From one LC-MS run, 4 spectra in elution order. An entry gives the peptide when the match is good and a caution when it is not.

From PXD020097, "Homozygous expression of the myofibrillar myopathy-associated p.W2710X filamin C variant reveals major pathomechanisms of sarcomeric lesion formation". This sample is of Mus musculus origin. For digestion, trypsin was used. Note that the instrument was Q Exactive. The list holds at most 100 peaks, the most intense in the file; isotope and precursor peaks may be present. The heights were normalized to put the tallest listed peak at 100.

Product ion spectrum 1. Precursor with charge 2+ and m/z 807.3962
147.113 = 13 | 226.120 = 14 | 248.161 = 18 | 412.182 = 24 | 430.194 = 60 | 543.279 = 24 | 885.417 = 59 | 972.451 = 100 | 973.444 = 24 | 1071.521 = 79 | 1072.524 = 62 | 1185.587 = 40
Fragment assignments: 147.113 y1 +K, 248.161 y2 +T, 885.417 y8, 972.451 y9 +S, 1071.521 y10 +V, 430.194 b4, 543.279 b5 +L, 412.182 b4-H2O, 1072.524 y10 isotope
Sequence: GDKELVSGGSC[Carbamidomethyl]YITK (0.90)

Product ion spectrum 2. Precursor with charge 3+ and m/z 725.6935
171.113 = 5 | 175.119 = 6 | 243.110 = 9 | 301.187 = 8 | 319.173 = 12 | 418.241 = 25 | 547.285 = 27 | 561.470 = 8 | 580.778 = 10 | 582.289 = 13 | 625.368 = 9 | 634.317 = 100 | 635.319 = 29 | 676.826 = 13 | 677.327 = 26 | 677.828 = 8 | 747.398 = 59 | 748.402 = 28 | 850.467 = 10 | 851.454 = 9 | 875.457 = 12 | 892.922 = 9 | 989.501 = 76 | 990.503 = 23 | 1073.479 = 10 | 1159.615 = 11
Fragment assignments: 175.119 y1 +R, 319.173 y3 +SG, 418.241 y4 +V, 547.285 y5 +E, 634.317 y6 +S, 747.398 y7 +L, 875.457 y8 +Q, 989.501 y10 +GG, 1159.615 y12 +GL, 1073.479 b12, 582.289 b7-H2O, 171.113 internal GL, 243.110 internal QN, 635.319 y6 isotope, 748.402 y7 isotope, 990.503 y10 isotope
Sequence: AGLGTAESQNSGLGGQLSEVSGR (0.90)

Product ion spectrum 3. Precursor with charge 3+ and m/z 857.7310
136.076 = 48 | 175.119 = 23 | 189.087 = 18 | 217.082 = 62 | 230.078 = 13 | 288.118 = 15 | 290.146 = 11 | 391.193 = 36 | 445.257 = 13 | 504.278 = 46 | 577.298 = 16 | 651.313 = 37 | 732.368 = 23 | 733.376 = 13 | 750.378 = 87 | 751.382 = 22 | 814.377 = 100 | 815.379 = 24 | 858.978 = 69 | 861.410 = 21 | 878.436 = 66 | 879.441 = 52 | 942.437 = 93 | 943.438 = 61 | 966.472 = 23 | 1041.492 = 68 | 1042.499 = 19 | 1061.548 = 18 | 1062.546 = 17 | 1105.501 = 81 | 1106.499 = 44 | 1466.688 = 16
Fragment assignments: 175.119 y1 +R, 290.146 y2 +D, 391.193 y3 +T, 504.278 y4 +L, 651.313 y5 +M[Oxidation], 814.377 y6 +Y, 942.437 y7 +Q, 1105.501 y8 +Y, 217.082 b2 +SE, 288.118 b3 +A, 732.368 b7, 966.472 b9 +FS, 1466.688 b14, 750.378 y6-CH4SO, 878.436 y7-CH4SO, 1061.548 b10-H2O, 189.087 a2, 230.078 internal DN, 445.257 internal PPHI, 136.076 Imm-Y, 733.376 b7 isotope, 751.382 y6-CH4SO isotope, 815.379 y6 isotope, 879.441 y7-CH4SO isotope, 943.438 y7 isotope, 1062.546 b10-H2O isotope, 1106.499 y8 isotope
Sequence: SEAPPHIFSISDNAYQYM[Oxidation]LTDR (0.99)

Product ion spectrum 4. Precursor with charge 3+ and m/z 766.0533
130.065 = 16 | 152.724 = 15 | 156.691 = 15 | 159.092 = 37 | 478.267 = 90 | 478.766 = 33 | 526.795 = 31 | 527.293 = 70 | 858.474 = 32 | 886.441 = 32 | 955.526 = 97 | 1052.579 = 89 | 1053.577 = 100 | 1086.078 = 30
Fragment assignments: 858.474 y7, 955.526 y8 +P, 478.267 y8 2+, 1052.579 y9 +P, 526.795 y9 2+, 886.441 b8, 159.092 Imm-W, 478.766 y8 2+ isotope, 1053.577 y9 isotope
Sequence: ALNLTC[Carbamidomethyl]NVWGDPPPEVSWLK (0.60)